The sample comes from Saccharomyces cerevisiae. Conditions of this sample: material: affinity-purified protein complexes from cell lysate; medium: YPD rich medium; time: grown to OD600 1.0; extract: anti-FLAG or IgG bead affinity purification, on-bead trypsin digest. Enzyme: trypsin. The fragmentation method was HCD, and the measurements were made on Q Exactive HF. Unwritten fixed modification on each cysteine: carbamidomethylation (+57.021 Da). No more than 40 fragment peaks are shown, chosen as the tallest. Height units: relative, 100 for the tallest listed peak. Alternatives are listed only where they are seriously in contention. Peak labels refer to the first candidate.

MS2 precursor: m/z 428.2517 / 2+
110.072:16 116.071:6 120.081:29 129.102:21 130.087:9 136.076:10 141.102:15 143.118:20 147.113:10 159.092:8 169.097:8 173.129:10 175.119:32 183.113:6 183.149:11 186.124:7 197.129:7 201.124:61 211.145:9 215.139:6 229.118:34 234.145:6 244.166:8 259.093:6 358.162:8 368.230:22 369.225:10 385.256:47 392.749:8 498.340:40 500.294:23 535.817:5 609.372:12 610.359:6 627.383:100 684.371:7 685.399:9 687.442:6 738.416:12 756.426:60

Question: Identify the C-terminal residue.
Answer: Arginine (R)

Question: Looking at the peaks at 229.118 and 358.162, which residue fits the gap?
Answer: That is a gap of 129.044, so it matches glutamate (E) (residue mass 129.043).

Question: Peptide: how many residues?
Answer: The peptide has 7 residues.

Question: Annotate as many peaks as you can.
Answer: y1 +R = 175.119, y3 +PL = 385.256, y4 +L = 498.340, y5 +E = 627.383, y6 +E = 756.426, b2 +VE = 229.118, b3 +E = 358.162, y3-NH3 = 368.230, y5-H2O = 609.372, y5-NH3 = 610.359, y6-H2O = 738.416, a2 = 201.124, internal LP-CO = 183.149, internal LP = 211.145, internal EE = 259.093

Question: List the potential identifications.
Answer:
#1 VEELPLR, 0.99

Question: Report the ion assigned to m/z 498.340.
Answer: The peak at m/z 498.340 is assigned to y4, which represents the last 4 residues (LPLR), charge 1+.

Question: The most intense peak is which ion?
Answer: Ion: y5. m/z: 627.383. Corresponds to the last 5 residues (ELPLR), charge 1+.

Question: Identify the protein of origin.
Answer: Acetolactate synthase catalytic subunit, mitochondrial (ILV2, P07342), residues 223 to 229.